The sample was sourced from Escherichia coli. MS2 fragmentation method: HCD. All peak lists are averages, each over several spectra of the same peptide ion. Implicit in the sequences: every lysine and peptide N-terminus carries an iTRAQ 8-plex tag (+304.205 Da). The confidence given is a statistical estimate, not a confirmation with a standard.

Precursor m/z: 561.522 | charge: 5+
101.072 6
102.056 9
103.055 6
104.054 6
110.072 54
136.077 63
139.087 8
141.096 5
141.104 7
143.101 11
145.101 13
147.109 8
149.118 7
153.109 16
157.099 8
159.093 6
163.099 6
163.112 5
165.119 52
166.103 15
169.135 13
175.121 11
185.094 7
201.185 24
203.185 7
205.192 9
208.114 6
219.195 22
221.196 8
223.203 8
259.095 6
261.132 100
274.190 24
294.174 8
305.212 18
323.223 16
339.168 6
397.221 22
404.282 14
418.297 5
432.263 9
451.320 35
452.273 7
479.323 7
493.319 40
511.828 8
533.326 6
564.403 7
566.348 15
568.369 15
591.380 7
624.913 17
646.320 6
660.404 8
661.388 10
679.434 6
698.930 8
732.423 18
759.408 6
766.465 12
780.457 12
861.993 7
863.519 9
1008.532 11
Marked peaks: {"451.320": "y1 +K", "566.348": "y2 +D", "679.434": "y3 +L", "766.465": "y4 +S", "863.519": "y5 +P", "432.263": "y5 2+", "493.319": "b3 2+ +FTK", "591.380": "b5 2+ +PV", "698.930": "b8 2+ +TGG", "780.457": "b9 2+ +Y", "861.993": "b10 2+ +Y", "136.077": "Y immonium", "305.212": "intact tag"}
Leading candidate: FTKPVTGGYYFAPSLDK
Reliability: 99%
Alternative assignments: n/a
Monoisotopic mass: 2802.5724 Da | Intensity explained: 26% | Backbone bonds with an ion: 10 of 16 | From protein: Dye-decolorizing peroxidase YfeX (yfeX, P76536) | Position in protein: 279-295 | Organism: Escherichia coli | Order not shown by the fragments: F1-K3, P4-V5, T6-G8, F11-A12